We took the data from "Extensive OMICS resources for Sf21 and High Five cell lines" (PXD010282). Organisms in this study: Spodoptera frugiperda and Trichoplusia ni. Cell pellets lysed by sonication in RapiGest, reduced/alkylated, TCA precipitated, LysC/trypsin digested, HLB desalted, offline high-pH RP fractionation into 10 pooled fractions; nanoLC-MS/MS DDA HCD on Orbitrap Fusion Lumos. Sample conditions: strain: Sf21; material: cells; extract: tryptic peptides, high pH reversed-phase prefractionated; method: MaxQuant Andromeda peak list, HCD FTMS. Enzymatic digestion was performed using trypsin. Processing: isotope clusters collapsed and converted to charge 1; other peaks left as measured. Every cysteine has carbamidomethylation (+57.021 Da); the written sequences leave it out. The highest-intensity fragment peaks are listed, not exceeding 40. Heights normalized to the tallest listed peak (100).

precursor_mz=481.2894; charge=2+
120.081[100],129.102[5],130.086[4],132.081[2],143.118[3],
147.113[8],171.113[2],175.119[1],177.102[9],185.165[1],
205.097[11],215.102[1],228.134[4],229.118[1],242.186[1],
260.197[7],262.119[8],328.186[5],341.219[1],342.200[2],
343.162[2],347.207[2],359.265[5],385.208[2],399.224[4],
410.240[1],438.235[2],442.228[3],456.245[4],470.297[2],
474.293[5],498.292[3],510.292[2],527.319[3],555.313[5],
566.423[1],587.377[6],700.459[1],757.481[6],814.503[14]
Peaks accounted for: Imm-F = 120.081; y1-18 = 129.102; y1-17 = 130.086; int(GL-28) = 143.118; y1 = 147.113; int(GL) = 171.113; a2 = 177.102; b2 = 205.097; int(DV) = 215.102; int(GGL) = 228.134; int(LD) = 229.118; y2-18 = 242.186; y2 = 260.197; b3 = 262.119; int(LDV) = 328.186; int(GGLL) = 341.219; int(LLD) = 342.200; y3 = 359.265; int(GLLD) = 399.224; y4 = 474.293; y5 = 587.377; y6 = 700.459; y7 = 757.481; y8 = 814.503
Peptide matches: {"FGGLLDVIK": "low, 50%", "FGGLLDVLK": "low, 50%"}
I/L variants: identical fragment masses.